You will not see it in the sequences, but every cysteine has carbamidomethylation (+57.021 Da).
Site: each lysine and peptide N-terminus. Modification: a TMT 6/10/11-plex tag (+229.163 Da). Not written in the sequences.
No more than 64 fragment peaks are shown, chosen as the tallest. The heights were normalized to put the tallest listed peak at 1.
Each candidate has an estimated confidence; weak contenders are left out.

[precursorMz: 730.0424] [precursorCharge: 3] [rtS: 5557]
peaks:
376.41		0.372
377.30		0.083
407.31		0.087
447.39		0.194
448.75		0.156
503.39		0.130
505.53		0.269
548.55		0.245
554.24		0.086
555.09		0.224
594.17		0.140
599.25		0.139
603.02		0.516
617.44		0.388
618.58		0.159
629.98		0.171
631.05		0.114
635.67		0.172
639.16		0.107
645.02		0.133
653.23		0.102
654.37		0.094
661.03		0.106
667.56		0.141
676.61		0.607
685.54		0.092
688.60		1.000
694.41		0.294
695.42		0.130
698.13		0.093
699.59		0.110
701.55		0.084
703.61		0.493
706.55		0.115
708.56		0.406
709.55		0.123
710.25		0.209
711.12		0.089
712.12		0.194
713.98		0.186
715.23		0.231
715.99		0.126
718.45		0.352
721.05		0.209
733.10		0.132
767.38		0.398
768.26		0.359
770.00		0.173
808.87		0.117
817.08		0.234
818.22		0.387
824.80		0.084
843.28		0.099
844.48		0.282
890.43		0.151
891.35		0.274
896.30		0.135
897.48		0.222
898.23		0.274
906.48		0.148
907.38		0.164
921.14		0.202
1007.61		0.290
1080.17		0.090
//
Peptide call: IPQQAELVDEDAM(ox)SQIR - 0.90
Mods: oxidation on M13; Elemental formula: C89[13C]4H155N24[15N]O33S; Theoretical neutral mass: 2187.1044 Da; Precursor mass error: +0.4 ppm; Share of listed intensity explained: 13%; Backbone bonds with an ion: 6 of 16; Source protein: Katanin p80 WD40 repeat-containing subunit B1 (KATNB1, Q9BVA0); Location: 476-492; Neutral mass: 2187.105 Da; Order taken from the database: I1-A5, E6-V8, D9-E10, D11-A12, S14-I16
Annotation: y4 503.39 | b5 767.38 | b8 2+ 555.09 | b10 2+ 676.61 | b12 2+ 770.00 | b16 2+ 1007.61

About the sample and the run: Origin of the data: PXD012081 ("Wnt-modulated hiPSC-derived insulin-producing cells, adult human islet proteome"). The sample comes from Homo sapiens. The sample: run type: fraction series; material: hiPSC-derived pancreatic endocrine cells and adult pancreatic islets (mixed in TMT pool); extract: basic pH reversed-phase peptide fraction. Digestion enzyme: trypsin. The instrument was Orbitrap Fusion, and the fragmentation method was CID. Expect fragment mass errors of up to 0.5 m/z.